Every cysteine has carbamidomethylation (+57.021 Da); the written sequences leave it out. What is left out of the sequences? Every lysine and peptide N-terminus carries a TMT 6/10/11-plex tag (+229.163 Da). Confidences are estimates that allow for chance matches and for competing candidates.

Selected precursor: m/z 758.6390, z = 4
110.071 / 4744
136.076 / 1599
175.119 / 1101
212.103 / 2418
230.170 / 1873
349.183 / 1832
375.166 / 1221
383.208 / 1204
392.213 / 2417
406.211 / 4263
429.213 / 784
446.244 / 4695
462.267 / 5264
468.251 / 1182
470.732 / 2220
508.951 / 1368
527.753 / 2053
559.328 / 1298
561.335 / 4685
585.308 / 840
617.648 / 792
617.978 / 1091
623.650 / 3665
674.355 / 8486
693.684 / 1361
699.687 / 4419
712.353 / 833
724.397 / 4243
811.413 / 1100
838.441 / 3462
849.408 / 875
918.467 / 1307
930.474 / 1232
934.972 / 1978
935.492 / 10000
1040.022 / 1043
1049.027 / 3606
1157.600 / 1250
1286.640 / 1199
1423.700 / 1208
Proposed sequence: TDLN(deam)HENLKGGDDLDPNYVLSSR (99%)
Modifications: deamidation on N4
Calculated mass: 3030.5300 Da
Bonds covered: 16 of 22
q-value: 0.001
Protein: Creatine kinase M-type (Ckm, P07310)
Order not shown by the fragments: T1-D2, L8-K9, G10-D12, L14-D15
Fragment ions: Imm-H = 110.071, Imm-Y = 136.076, y1 = 175.119, int. PN = 212.103, intact tag = 230.170, y3 = 349.183, int. PNY = 375.166, b5²⁺ = 406.211, b2 = 446.244, y4 = 462.267, y8²⁺ = 468.251, b6²⁺ = 470.732, b9³⁺ = 508.951, b7²⁺ = 527.753, b3 = 559.328, y5 = 561.335, b12³⁺ = 585.308, b13³⁺ = 623.650, b4 = 674.355, b15³⁺ = 699.687, y6 = 724.397, b5 = 811.413, y7 = 838.441, y8-NH3 = 918.467, b13²⁺ = 934.972, y8 = 935.492, b15-H2O²⁺ = 1040.022, b15²⁺ = 1049.027

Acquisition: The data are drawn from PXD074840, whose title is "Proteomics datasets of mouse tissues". The sample was obtained from Mus musculus. Conditions of this sample: strain: C57BL/6N; sex: male and female mixed in TMT set. Protease: trypsin. Data were collected with HCD fragmentation on Orbitrap Exploris 240.